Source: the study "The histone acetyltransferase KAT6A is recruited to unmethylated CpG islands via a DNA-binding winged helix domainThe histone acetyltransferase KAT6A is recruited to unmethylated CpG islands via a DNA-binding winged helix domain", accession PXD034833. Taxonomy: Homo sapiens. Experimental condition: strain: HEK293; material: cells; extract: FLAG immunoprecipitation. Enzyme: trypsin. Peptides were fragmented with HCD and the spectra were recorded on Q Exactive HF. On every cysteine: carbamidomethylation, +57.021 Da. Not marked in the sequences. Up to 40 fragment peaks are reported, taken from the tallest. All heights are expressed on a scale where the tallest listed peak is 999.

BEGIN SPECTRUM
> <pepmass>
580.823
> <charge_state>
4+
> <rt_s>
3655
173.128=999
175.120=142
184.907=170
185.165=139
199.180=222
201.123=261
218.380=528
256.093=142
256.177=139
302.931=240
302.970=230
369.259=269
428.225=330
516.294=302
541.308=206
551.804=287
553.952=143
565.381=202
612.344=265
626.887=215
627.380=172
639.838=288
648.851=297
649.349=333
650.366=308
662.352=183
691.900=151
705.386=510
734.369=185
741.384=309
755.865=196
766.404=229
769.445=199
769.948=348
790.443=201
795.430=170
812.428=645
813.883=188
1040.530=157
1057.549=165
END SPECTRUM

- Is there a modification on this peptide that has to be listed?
  No, none.

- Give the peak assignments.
  y_4	428.225
y_5 +I	541.308
y_6 +A	612.344
y_7 +E	741.384
y_8 +A	812.428
b_2 +VR	256.177
b_3 +L	369.259
b_5 +PV	565.381
b_7 +DD	795.430
b_10 +STG	1040.530
b_12²⁺ +KQ	648.851
b_13²⁺ +L	705.386
b_15²⁺ +VA	790.443
b_12-H2O²⁺	639.838
b_12²⁺ M+1	649.349

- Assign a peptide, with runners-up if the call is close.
  1) VRLPVDDSTGKQLVAEAIHSGK (prob. 0.99)

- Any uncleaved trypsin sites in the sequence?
  2 left uncut: after R2 and K11.

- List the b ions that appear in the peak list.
  b2, b3, b5, b7, b10, b12, b13 and b15.

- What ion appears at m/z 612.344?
  Identity of m/z 612.344: y_6 - the last 6 residues (AIHSGK), charge 1+.